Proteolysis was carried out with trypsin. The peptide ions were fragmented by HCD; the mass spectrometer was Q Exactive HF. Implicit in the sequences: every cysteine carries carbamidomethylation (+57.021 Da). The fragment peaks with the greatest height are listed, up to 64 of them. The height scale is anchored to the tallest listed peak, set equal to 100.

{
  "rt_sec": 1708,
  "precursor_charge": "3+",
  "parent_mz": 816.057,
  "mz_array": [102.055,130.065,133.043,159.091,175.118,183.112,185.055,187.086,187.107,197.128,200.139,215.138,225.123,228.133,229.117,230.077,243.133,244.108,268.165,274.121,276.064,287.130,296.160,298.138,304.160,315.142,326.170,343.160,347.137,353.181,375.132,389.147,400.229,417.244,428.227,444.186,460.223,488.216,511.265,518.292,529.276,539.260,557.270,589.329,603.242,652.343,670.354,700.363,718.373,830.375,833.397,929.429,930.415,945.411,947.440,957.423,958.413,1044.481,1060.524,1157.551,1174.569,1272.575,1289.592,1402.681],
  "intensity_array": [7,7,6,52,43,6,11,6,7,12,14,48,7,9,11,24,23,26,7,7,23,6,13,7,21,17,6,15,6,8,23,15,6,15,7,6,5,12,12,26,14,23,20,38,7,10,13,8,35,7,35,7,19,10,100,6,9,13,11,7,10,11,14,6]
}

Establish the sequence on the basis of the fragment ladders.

Precursor m/z = 816.057, charge = 3+, neutral mass = 2445.149 Da.

y ladder from the C-terminus, baseline water + proton = 19.018:
y1 175.118: +156.100 = R
y2 304.160: +129.042 = E
y3 417.244: +113.084 = L/I
y4 518.292: +101.048 = T
y5 589.329: +71.037 = A
y6 718.373: +129.044 = E
y7 833.397: +115.024 = D
y8 947.440: +114.043 = N
y9 1060.524: +113.084 = L/I
y10 1174.569: +114.045 = N
y11 1289.592: +115.023 = D
y12 1402.681: +113.089 = L/I
Remaining mass between the last y ion and MH+: 1043.48 = a gap (residues unknown)

b-ion series, N-terminus onward, starting at 1.007 (a proton):
b2 243.133: +242.126 = perhaps E + L/I, or K + N (order unknown)
b? 557.270: +314.137 = perhaps Q + W (order unknown)
b? 670.354: +113.084 = L/I
b? 945.411: +275.057 = perhaps C(+57.02) + D (order unknown)
b? 1044.481: +99.070 = V

Sequence with mass gaps: [242.126 Da][314.137 Da]L[275.057 Da]VLDNLNDEATLER. L stands for leucine or isoleucine, which have the same mass.

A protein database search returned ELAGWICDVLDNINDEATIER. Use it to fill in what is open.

EL accounts for the 242.126 gap (calc. 242.127).
AGW accounts for the 314.137 gap (calc. 314.138).
C[Carbamidomethyl]D accounts for the 275.057 gap (calc. 275.058).
Total: 2445.148 Da calculated, 2445.149 Da from the precursor.

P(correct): 0.99
Ions assigned: {"102.055": "a1", "133.043": "immonium C(cam)", "159.091": "immonium W", "175.118": "y1", "200.139": "internal NI-CO", "215.138": "a2", "225.123": "b2-H2O", "228.133": "internal NI", "229.117": "internal LD", "230.077": "internal DN", "243.133": "b2", "244.108": "internal GW", "274.121": "internal IC", "276.064": "internal CD", "287.130": "y2-NH3", "296.160": "b3-H2O", "304.160": "y2", "315.142": "internal AGW", "343.160": "internal LDN", "353.181": "b4-H2O", "375.132": "internal CDV", "389.147": "internal ICD", "417.244": "y3", "428.227": "internal LAGW", "488.216": "internal ICDV", "518.292": "y4", "529.276": "a5", "539.260": "b5-H2O", "557.270": "b5", "589.329": "y5", "652.343": "b6-H2O", "670.354": "b6", "700.363": "y6-H2O", "718.373": "y6", "833.397": "y7", "929.429": "y8-H2O", "930.415": "y8-NH3", "945.411": "b8", "947.440": "y8", "1044.481": "b9", "1060.524": "y9", "1174.569": "y10", "1289.592": "y11", "1402.681": "y12"}